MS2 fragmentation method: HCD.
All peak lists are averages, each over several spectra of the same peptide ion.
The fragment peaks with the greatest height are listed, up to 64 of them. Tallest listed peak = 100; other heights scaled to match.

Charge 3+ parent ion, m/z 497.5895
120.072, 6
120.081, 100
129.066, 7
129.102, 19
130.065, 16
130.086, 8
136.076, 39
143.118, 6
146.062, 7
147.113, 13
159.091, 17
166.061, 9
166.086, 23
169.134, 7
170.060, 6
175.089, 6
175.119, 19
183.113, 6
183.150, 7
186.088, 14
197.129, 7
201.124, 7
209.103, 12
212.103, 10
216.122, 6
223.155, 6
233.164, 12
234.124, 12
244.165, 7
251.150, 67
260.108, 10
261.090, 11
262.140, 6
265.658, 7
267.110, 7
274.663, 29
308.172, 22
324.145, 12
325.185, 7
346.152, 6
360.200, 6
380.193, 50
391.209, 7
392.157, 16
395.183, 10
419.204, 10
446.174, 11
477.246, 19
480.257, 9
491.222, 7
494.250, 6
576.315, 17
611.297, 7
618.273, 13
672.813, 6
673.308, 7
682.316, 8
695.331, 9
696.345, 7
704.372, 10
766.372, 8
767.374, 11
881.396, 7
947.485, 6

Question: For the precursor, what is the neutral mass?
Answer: 1489.747 Da, where the mass equals 3 times (m/z − 1.00728).

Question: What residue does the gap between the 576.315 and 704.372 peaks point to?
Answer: Difference 128.057, in line with glutamine (Q) (residue mass 128.059).

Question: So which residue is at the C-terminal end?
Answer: That is phenylalanine (F).

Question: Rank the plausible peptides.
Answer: LHEPVQVAHWQF
Estimated probability: 99%

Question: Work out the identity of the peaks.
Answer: imm F at 120.08; b2 at 251.15; b3 at 380.19; y1 at 166.09; int VAH at 308.17; b4 at 477.25; imm W at 159.09; b5 at 576.32; int AHW at 395.18; b6 at 704.37; int PVQ at 325.19; a2 at 223.16; int VAHW at 494.25

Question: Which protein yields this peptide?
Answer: Protein YecM (yecM, P52007), residues 82 to 93.